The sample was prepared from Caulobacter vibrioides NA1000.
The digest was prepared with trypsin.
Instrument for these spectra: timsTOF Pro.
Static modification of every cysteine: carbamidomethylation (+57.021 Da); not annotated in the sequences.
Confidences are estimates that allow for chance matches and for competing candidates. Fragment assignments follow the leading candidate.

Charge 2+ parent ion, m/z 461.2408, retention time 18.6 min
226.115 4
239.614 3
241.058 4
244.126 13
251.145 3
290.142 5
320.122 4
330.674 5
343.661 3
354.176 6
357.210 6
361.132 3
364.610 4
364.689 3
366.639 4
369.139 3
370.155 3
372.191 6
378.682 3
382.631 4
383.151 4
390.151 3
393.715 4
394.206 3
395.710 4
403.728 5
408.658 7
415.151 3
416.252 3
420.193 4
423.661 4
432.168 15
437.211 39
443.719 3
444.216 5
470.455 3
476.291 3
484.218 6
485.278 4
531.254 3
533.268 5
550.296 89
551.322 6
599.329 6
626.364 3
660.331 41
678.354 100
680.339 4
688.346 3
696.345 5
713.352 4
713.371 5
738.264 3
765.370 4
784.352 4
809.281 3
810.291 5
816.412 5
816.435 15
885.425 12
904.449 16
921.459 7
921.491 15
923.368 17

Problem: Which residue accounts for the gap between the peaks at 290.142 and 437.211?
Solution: The gap comes to 147.069. The residue that fits is phenylalanine (F), residue mass 147.068.

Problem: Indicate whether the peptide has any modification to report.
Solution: The answer is no.

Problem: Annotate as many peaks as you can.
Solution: y_5+ (678.354); y_4+ (550.296); y_3+ (437.211); b_2+ (244.126); b_3+ (372.191); b_3-H2O+ (354.176); y_2+ (290.142); y_4-NH3+ (533.268); y_5-H2O++ (330.674); y_6++ (403.728); b_4+ (485.278); y_3-NH3+ (420.193); b_2-H2O+ (226.115)

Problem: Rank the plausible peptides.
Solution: DKQIFDR 98%